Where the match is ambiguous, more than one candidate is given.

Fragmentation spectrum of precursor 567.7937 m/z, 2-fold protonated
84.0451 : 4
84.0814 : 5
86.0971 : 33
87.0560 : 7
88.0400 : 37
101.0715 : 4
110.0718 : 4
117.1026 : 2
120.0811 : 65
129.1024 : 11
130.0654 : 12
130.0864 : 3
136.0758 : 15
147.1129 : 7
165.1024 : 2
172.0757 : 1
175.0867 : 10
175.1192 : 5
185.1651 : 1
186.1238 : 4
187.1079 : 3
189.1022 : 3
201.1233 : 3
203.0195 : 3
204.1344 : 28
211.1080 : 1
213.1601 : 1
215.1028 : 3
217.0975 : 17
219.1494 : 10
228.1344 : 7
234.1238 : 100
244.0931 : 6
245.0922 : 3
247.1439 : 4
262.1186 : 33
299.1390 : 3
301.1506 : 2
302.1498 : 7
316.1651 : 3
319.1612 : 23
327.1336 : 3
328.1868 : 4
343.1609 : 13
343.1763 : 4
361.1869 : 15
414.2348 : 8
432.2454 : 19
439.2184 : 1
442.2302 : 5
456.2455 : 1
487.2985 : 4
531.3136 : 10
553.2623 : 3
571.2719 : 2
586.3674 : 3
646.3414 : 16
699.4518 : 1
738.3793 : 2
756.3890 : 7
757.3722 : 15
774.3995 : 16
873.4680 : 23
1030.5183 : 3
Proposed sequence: NFVQDVLDGK (prob. 0.99)
Mods: none
Elemental formula: C50H79N13O17
Monoisotopic mass: 1133.5717 Da
Error: +1.0 ppm
Cleavages seen: 8 of 9
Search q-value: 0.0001
Fragment assignments: 234.1238 = a2; 120.0811 = F immonium; 88.0400 = D immonium; 262.1186 = b2; 86.0971 = L/I immonium; 204.1344 = y2; 873.4680 = y8; 319.1612 = y3; 432.2454 = y4; 774.3995 = y7; 646.3414 = y6; 757.3722 = y7-NH3; 361.1869 = b3; 343.1609 = internal VQD; 129.1024 = y1-H2O; 531.3136 = y5; 219.1494 = internal FV-CO; 414.2348 = y4-H2O; 87.0560 = a1; 147.1129 = y1; 228.1344 = internal VQ; 756.3890 = y7-H2O; 244.0931 = internal QD; 84.0814 = K-NH3 immonium; 442.2302 = internal VQDV; 84.0451 = Q-NH3 immonium; 101.0715 = Q immonium; 343.1763 = b3-H2O; 186.1238 = y2-H2O; 247.1439 = internal FV; 328.1868 = internal DVL; 130.0864 = y1-NH3; 215.1028 = internal DV; 187.1079 = y2-NH3; 245.0922 = b2-NH3; 301.1506 = y3-H2O; 213.1601 = internal VL; 185.1651 = internal VL-CO; 456.2455 = internal QDVL

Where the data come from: Proteolytic enzyme: trypsin. Acquisition was done on Q Exactive.